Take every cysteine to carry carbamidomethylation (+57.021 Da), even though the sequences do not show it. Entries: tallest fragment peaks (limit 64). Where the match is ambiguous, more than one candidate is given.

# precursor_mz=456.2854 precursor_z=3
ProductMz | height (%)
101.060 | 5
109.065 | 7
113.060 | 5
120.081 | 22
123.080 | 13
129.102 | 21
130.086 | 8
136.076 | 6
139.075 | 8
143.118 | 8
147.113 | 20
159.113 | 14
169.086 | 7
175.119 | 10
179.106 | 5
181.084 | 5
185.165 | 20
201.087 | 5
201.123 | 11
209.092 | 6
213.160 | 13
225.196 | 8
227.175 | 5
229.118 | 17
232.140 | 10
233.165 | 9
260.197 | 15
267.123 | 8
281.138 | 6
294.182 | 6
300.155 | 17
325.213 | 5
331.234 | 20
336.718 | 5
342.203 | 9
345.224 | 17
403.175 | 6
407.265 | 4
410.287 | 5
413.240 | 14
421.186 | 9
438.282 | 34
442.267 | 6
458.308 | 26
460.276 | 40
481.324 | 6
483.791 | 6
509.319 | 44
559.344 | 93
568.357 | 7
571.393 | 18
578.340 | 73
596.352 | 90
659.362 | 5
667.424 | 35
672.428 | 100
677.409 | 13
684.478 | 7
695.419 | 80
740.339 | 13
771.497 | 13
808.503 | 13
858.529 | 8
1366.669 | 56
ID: RPALASVIVEALK
ID confidence: 0.99
Modifications: none
Theoretical neutral mass: 1365.8344 Da
Intensity explained: 71%
Bonds covered: 9 of 12
Order taken from the database: R1-L4
Assignments: 129.102 (y1-H2O), 130.086 (y1-NH3), 147.113 (y1), 185.165 (internal VI-CO), 201.087 (internal EA), 201.123 (internal VE-CO), 213.160 (internal VI), 229.118 (internal VE), 260.197 (y2), 300.155 (internal VEA), 331.234 (y3), 336.718 (y6 2+), 342.203 (internal IVE), 410.287 (a4), 413.240 (internal IVEA), 438.282 (b4), 442.267 (y4-H2O), 460.276 (y4), 481.324 (a5), 509.319 (b5), 559.344 (y5), 568.357 (a6), 578.340 (b6-H2O), 596.352 (b6), 667.424 (a7), 672.428 (y6), 677.409 (b7-H2O), 695.419 (b7), 771.497 (y7), 808.503 (b8), 858.529 (y8)

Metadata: In terms of species, the sample is from Nicotiana benthamiana. Conditions of this sample: material: leaf nuclear fractions and isolated Cajal bodies; extract: fluorescence-activated sorted nuclei and particles, crosslink reversed; method: label-free, Orbitrap Exploris 480, top20 HCD; pooled peak list. Digestion: trypsin. The peak lists were processed by MaxQuant, which moves fragments of known charge to their 1+ m/z.